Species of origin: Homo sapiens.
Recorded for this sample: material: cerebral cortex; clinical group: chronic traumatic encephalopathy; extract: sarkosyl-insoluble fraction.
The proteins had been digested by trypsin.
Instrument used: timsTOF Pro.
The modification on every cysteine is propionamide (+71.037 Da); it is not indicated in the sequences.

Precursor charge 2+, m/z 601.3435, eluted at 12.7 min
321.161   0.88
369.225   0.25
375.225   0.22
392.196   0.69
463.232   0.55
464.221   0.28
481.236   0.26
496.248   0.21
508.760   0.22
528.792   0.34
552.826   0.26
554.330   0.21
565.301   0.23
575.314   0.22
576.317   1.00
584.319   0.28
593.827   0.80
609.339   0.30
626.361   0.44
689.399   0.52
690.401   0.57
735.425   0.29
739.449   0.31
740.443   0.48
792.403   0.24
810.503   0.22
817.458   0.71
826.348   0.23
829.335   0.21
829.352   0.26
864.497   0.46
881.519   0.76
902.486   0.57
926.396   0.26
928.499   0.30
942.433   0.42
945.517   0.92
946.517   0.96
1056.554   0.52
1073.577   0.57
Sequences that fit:
  KQQQLLAACK	confident
PTMs: only the fixed ones | Molecular formula: C51H92N16O15S | Calculated mass: 1200.6649 Da | Precursor mass error: +6.3 ppm | Explained intensity: 58% | Cleavages seen: 8 of 9 | Protein: Arf-GAP with GTPase, ANK repeat and PH domain-containing protein 2 (AGAP2, Q99490) | Observed mass: 1200.672 Da | Order taken from the database: C9-K10
Explained peaks:
321.161,y2
392.196,y3
463.232,y4
496.248,b4-NH3
576.317,y5
609.339,b5-NH3
626.361,b5
689.399,y6
739.449,b6
817.458,y7
864.497,b8-NH3
881.519,b8
928.499,y8-NH3
945.517,y8
946.517,y8 M+1
1056.554,y9-NH3
1073.577,y9